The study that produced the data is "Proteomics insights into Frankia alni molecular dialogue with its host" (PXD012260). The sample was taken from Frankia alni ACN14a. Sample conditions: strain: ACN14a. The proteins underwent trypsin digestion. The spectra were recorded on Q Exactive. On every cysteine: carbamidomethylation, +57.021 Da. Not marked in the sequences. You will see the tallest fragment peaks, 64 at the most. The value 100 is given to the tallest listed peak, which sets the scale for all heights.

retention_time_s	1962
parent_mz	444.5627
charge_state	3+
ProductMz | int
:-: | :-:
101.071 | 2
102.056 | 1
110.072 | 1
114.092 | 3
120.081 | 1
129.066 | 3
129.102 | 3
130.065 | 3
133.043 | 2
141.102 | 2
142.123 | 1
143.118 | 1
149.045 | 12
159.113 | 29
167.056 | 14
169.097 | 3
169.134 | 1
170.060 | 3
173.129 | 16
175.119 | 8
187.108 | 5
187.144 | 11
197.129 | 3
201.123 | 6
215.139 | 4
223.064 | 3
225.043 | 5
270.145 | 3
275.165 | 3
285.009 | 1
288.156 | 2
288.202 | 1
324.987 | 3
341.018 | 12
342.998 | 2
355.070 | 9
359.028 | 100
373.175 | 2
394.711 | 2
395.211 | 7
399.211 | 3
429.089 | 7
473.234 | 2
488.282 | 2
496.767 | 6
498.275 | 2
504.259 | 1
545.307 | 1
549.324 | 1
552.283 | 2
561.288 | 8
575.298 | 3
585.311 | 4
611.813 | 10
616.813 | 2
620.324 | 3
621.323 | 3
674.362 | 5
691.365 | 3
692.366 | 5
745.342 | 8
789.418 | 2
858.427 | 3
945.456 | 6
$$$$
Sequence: SVSLSLCSVSHR (99%)
PTMs: only the fixed ones
Molecular formula: C54H94N18O19S
Precursor mass error: -0.0 ppm
Matched intensity: 20%
Bonds covered: 8 of 11
Protein match: Elongation factor G (FRAAL2131, Q0RNV6)
Species: Frankia alni
Measured neutral mass: 1330.666 Da
Order taken from the database: S1-V2, S3-L4, S10-H11
Ions assigned: [(110.072, "H immonium"), (133.043, "C(cam) immonium"), (159.113, "a2"), (169.097, "b2-18"), (175.119, "y1"), (187.108, "b2"), (373.175, "y6(2+)"), (399.211, "y3"), (473.234, "y8(2+)"), (498.275, "y4"), (585.311, "y5"), (745.342, "y6"), (858.427, "y7"), (945.456, "y8")]